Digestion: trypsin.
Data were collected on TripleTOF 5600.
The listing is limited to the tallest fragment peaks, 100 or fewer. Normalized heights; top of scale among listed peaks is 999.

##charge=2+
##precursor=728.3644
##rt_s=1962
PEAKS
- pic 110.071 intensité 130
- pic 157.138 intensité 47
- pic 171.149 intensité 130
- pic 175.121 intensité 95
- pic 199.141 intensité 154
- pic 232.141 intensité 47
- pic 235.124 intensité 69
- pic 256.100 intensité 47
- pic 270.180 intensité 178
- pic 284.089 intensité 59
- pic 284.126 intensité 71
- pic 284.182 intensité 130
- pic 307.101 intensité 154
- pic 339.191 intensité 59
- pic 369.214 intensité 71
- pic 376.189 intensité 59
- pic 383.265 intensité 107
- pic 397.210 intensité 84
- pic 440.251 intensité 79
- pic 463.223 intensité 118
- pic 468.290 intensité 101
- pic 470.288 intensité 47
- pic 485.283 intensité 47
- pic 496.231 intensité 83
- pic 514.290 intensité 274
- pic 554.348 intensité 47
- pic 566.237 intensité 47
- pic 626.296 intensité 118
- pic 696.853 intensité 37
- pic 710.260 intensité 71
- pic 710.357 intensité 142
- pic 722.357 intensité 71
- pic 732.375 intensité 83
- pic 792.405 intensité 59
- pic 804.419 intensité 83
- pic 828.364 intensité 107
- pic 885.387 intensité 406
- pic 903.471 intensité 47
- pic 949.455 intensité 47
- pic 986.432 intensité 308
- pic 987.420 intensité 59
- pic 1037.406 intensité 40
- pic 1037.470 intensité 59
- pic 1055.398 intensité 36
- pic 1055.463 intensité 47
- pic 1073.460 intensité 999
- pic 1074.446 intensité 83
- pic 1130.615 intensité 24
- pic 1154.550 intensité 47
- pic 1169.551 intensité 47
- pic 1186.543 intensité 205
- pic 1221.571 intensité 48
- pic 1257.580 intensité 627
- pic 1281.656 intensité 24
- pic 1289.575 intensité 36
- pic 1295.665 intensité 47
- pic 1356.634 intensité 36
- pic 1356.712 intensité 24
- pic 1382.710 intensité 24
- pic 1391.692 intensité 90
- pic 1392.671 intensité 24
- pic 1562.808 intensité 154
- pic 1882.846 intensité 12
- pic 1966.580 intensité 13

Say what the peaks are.
y1 +R	175.121
y4 +GGS	376.189
y5 +S	463.223
y6 +Y	626.296
y7 +W(ox)	828.364
y8 +G	885.387
y9 +T	986.432
y10 +S	1073.460
y11 +L	1186.543
y12 +A	1257.580
y13 +V	1356.634
b2 +VV	199.141
b3 +A	270.180
b4 +L	383.265
b5 +S	470.288
y10-18	1055.463
a2	171.149

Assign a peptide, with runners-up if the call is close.
VVALSTGW(ox)YSGGSR 0.90

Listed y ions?
y1, y4, y5, y6, y7, y8, y9, y10, y11, y12 and y13.

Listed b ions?
b2, b3, b4 and b5.